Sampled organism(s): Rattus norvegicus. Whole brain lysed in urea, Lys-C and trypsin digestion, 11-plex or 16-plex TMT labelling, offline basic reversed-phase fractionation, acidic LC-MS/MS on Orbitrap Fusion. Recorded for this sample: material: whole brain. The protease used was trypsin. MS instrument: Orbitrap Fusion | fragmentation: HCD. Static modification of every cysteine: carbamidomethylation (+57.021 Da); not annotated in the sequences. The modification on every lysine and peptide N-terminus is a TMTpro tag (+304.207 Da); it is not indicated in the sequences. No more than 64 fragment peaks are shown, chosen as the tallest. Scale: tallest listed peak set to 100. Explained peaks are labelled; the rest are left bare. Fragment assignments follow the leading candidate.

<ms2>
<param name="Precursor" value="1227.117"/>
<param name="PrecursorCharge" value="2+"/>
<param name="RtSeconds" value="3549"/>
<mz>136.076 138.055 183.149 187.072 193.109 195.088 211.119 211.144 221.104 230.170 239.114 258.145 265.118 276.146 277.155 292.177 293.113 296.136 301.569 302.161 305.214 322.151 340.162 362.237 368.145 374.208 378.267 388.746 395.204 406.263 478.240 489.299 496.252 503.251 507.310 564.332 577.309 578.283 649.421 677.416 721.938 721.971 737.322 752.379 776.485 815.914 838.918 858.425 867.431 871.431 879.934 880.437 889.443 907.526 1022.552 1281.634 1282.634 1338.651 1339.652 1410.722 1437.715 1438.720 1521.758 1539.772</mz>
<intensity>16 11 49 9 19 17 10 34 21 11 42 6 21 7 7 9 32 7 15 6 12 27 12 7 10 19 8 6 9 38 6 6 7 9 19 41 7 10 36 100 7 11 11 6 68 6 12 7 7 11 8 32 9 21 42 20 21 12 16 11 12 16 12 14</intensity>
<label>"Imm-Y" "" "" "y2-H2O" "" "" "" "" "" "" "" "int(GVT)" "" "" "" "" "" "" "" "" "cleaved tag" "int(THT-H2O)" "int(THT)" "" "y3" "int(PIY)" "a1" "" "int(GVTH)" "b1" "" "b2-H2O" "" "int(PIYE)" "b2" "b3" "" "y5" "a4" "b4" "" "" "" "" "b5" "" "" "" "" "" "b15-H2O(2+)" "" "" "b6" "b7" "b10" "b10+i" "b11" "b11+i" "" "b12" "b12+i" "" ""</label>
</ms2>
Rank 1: TTGIVMDSGDGVTHTVPIYEG
How sure: 99%
Mods: only the fixed ones
Formula: C100[13C]7H170N24[15N]2O37S
Calculated mass: 2452.2116 Da
Intensity explained: 55%
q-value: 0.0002
Residues the ladder does not order: S8-D10, T13-V16, P17-I18, Y19-G21